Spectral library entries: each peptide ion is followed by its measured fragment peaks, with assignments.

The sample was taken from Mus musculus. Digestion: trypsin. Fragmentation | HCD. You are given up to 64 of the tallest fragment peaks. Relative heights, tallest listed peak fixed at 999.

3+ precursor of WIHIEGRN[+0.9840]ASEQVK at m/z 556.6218
101.071 161 Imm-Q
102.055 73 Imm-E
110.072 999 Imm-H
120.081 199
127.087 59
129.102 623 y1-H2O
130.065 164
130.086 476 y1-NH3
132.081 116
136.076 589
138.066 60
140.082 140
141.066 87
141.102 62
144.081 60
147.113 588 y1
159.092 452 Imm-W
166.061 60
168.077 175
170.060 141
178.134 60
187.087 153
200.144 154
210.128 57
223.155 383
227.154 101
246.181 165 y2
251.150 322
255.149 339
266.113 75
272.176 590 a2
283.144 101
294.181 207
301.129 56
306.167 107
354.674 248
362.182 58
436.187 68
437.230 137 b3
447.234 75
456.900 131 y12³⁺
458.199 74 EGRN[+0.9840] internal
464.699 73
495.254 72 y9²⁺
495.743 120 b8-NH3²⁺
498.230 93
506.743 70
528.231 180
548.262 57
559.775 65 y10²⁺
562.260 226
571.284 95
596.760 72
611.328 71
616.317 121 y11²⁺
639.297 57 b11-NH3²⁺
647.814 58 b11²⁺
661.351 321 y6
684.847 211 y12²⁺
708.341 135
873.366 67
888.386 88
986.452 58
1118.546 65 y10
Confidence: 90%

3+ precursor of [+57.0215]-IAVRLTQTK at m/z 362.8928
101.071 38 Imm-Q
110.072 27
111.117 410
115.087 21
120.081 56
123.081 32
125.060 57
129.102 291 y1-H2O
129.128 220
130.086 202 y1-NH3
136.076 75
141.091 23
141.139 42
143.118 999 a1
147.113 213 y1
147.138 71
155.118 36
164.165 32
167.082 18
169.134 22
171.113 27 b1
181.122 46
187.072 27
212.103 23 TQ-H2O internal
212.139 19
214.155 66 a2
223.108 27
230.114 18 TQ internal
230.150 47 y2-H2O
239.150 32
248.161 114 y2
251.047 108
253.166 17
257.180 21
310.188 37
327.214 72 AVR internal
354.214 18
359.192 33 y3-NH3
423.264 115 y7²⁺
440.298 25 AVRL internal
449.775 28 y8-H2O²⁺
452.298 20
458.782 196 y8²⁺
464.782 180
477.267 20 y4
487.336 19
497.320 19 b4
513.351 27
523.335 37
541.346 70
558.372 41
570.371 25
590.350 22 y5
598.368 34
625.376 26
641.410 49
669.404 136
681.405 42
726.419 26
729.424 38 y6-NH3
742.457 60
752.443 22
770.447 29
788.467 23
Confidence: 90%

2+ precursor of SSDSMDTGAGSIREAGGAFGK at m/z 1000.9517
101.596 132
104.054 175 Imm-M
107.135 121
118.002 125
120.081 311 Imm-F
129.102 564 y1-H2O
130.086 292 y1-NH3
130.223 125
134.994 254
134.998 231
139.369 131
147.113 192 y1
156.032 141
175.072 167 b2
203.067 297 SD internal
204.134 999 y2
262.600 139
272.088 258 b3-H2O
282.277 125
289.733 138
290.098 274 b3
316.098 128
351.202 558 y3
359.119 253 b4-H2O
377.130 481 b4
406.864 164
479.261 156 y5
536.283 217 y6
689.856 818 y15²⁺
718.352 162 y8-H2O
811.128 142
991.949 199 prec-H2O²⁺
1149.595 756 y12
1220.636 259 y13
1250.583 162
1277.660 880 y14
1344.292 145
1378.701 656 y15
1493.720 260 y16
1622.694 188
Confidence: 99%

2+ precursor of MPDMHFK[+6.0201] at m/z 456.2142
102.056 46
104.053 999 Imm-M
110.072 788 Imm-H
110.075 63
120.081 158 Imm-F
129.102 56
130.086 143
131.082 51
135.051 30
135.057 68
135.122 154 y1-H2O
136.107 153 y1-NH3
147.113 49
153.133 213 y1
166.062 60
171.149 74
178.134 39
181.097 38
185.092 66 PD-CO internal
196.846 46
202.852 33
209.815 33
213.087 153 PD internal
223.155 39
236.103 71
241.112 56 MH-CO internal
257.139 128 HF-CO internal
269.106 277 MH internal
285.134 245 HF internal
291.800 39
300.201 201 y2
302.068 34
309.886 34
344.127 140 b3
366.123 48
366.176 55
370.116 39
384.133 252 DMH internal
390.693 224 y6²⁺
396.710 43
412.129 83
437.260 233 y3
453.192 249
481.187 314 PDMH internal
501.508 34
533.260 36
537.193 42
568.301 159 y4
599.439 42
600.262 72
628.257 74 PDMHF internal
683.327 311 y5
739.510 38
780.381 252 y6
895.449 49
Confidence: 99%

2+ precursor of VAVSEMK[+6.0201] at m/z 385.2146
101.071 34
102.055 74 Imm-E
104.053 89 Imm-M
110.072 389
120.081 44
129.102 131
130.086 74
132.081 30
135.122 384 y1-H2O
136.076 149
136.107 198 y1-NH3
143.118 999 a2
147.113 146
152.130 31
153.133 394 y1
156.077 114
157.097 56
159.092 31
169.097 107 VS-H2O internal
171.113 577 b2
187.108 69 VS internal
189.087 41 SE-CO internal
192.144 32
197.129 42
199.072 54 SE-H2O internal
217.082 216 SE internal
224.119 87
225.043 42
225.098 39
237.124 203
239.095 38
240.135 62 AVS-H2O internal
245.077 30
258.145 51 AVS internal
260.197 103
266.163 94 y2-H2O
268.160 45
283.170 39
284.173 685 y2
298.140 248 VSE-H2O internal
310.177 37
316.150 150 VSE internal
318.690 90
326.162 33
348.123 66 SEM internal
355.192 57
369.177 99
376.203 41
387.188 78 AVSE internal
395.205 170 y3-H2O
408.139 40
413.216 90 y3
413.260 57
414.225 58
422.307 53
442.230 53
499.246 34
499.314 114
500.248 402 y4
527.309 113
581.307 32 y5-H2O
599.317 345 y5
655.343 72
670.354 434 y6
Confidence: 99%